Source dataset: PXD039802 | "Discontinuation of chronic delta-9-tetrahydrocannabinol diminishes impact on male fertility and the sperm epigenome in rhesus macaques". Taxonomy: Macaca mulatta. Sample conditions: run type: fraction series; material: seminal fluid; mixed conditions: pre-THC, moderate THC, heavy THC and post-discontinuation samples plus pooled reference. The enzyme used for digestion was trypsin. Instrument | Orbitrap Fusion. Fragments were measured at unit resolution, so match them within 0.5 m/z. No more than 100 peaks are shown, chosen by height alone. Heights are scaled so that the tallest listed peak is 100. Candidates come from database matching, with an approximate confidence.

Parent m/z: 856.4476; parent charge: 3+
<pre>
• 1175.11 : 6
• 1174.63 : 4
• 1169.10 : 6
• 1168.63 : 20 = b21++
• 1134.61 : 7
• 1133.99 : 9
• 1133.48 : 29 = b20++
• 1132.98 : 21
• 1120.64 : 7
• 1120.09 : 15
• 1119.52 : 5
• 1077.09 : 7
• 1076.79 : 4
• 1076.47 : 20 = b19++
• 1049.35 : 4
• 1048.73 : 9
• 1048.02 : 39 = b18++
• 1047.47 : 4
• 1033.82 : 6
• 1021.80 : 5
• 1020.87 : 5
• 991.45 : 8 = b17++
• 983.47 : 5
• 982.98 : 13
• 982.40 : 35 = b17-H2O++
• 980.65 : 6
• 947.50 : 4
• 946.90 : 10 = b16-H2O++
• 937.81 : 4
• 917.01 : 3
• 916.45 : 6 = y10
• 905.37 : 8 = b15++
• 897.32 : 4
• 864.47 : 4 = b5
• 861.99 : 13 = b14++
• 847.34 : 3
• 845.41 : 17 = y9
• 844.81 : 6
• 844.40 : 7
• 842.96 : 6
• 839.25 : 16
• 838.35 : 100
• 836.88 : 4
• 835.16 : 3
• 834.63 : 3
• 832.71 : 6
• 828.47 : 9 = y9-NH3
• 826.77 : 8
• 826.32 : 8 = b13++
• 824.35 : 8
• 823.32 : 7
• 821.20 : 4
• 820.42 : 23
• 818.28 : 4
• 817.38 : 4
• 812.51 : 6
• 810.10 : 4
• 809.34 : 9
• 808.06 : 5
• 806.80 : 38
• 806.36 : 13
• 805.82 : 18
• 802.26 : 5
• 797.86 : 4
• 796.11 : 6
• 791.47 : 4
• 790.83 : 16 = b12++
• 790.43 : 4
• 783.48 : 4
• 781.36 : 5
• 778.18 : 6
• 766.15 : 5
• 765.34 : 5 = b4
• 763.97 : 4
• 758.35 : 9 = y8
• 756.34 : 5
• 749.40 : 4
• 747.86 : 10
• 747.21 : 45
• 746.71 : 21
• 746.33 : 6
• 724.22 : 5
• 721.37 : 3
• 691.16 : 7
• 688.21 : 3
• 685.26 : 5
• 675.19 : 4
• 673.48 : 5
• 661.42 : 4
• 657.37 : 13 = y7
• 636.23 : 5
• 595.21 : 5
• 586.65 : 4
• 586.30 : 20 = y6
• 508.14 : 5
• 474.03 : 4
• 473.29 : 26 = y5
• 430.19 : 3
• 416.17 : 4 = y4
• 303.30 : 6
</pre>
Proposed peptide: (+304.21)-AFLEVNEEGSEAAASTAIGIAGR
Confidence: 90%
Modifications: a TMTpro tag on the N-terminus
Elemental formula: C104[13C]7H180N28[15N]2O39
Calculated monoisotopic mass: 2566.3200 Da
Share of listed intensity explained: 32%
Bonds covered: 12 of 22
Protein match: Antithrombin-III (SERPINC1, A0N066)
Residues: 403-425